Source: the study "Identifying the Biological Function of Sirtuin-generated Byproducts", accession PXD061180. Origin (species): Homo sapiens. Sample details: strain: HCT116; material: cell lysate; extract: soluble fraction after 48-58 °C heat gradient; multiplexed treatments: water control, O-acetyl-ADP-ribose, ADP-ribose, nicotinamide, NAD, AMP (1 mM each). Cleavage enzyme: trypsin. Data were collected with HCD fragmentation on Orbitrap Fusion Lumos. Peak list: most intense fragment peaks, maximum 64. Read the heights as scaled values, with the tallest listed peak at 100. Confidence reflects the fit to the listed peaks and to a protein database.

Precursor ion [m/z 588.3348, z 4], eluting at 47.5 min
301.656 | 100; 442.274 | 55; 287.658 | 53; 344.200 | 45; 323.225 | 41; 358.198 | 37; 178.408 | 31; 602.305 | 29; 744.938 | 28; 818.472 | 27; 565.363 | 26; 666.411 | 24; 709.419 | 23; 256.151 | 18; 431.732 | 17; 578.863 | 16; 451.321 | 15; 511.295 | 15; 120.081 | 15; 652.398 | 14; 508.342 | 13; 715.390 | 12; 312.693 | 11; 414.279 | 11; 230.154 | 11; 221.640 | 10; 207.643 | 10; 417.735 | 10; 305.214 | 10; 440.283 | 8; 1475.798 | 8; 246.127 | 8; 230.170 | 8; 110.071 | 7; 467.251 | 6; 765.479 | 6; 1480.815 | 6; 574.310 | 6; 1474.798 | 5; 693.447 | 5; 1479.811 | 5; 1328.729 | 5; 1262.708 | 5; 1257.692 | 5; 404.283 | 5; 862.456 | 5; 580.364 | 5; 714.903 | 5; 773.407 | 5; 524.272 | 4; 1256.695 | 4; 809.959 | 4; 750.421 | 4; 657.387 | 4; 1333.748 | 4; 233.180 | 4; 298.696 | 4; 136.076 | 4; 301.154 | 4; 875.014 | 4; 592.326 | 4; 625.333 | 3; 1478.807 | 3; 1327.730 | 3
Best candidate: LGFITRPPHRFLSLLC[Carbamidomethyl]PGLR
Est. probability: 0.35
Could also be: none
Measured neutral mass: 2349.310 Da
Peak identities: 110.071 is imm(H), 120.081 is imm(F), 221.640 is y4 2+, 301.656 is y5 2+, 358.198 is y6 2+, 442.274 is y4, 602.305 is y5, 715.390 is y6, 809.959 is b14-NH3 2+, 818.472 is b14 2+, 875.014 is b15 2+